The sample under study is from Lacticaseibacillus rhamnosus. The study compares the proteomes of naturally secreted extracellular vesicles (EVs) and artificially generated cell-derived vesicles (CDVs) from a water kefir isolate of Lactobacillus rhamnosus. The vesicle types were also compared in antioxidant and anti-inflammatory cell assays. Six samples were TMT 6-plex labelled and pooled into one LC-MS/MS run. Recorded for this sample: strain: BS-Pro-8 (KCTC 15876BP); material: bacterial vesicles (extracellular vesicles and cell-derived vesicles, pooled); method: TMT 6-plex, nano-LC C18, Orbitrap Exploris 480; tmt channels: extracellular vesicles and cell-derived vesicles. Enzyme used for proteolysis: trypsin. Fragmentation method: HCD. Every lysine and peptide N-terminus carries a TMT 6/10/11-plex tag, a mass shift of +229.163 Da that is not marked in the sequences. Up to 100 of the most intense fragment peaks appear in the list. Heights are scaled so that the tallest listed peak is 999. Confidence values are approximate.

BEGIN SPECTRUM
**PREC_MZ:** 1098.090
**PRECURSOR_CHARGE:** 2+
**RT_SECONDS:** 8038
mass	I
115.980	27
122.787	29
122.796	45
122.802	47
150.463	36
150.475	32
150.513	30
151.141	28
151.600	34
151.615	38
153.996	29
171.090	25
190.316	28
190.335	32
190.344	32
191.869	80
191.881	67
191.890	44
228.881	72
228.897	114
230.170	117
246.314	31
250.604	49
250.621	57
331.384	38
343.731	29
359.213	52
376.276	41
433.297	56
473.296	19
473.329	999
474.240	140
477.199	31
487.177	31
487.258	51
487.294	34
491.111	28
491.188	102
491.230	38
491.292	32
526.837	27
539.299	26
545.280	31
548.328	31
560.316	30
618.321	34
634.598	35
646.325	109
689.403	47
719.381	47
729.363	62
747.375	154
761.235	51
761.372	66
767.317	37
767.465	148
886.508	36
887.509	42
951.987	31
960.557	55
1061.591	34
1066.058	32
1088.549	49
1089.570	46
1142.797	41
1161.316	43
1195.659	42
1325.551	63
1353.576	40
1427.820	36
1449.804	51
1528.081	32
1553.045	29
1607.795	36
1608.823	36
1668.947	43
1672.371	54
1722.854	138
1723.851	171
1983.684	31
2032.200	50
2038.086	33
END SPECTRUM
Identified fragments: whole tag at 230.170; b1 at 359.213; y1 at 376.276; y2 at 473.329; b2 at 474.240; b3 at 545.280; b4 at 646.325; y4 at 689.403; a5 at 719.381; b5-H2O at 729.363; b5 at 747.375; y7 at 960.557; b8 at 1088.549; precursor-NH3²⁺ at 1089.570; b14 at 1722.854; b14 M+1 at 1723.851
ID: EDATTPMLFTAVTDPK (99%)
Modifications: only the fixed ones
Chemical formula: C92[13C]8H161N19[15N]2O31S
Theoretical neutral mass: 2194.1597 Da
Cleavages seen: 10 of 15
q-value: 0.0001
Measured neutral mass: 2194.165 Da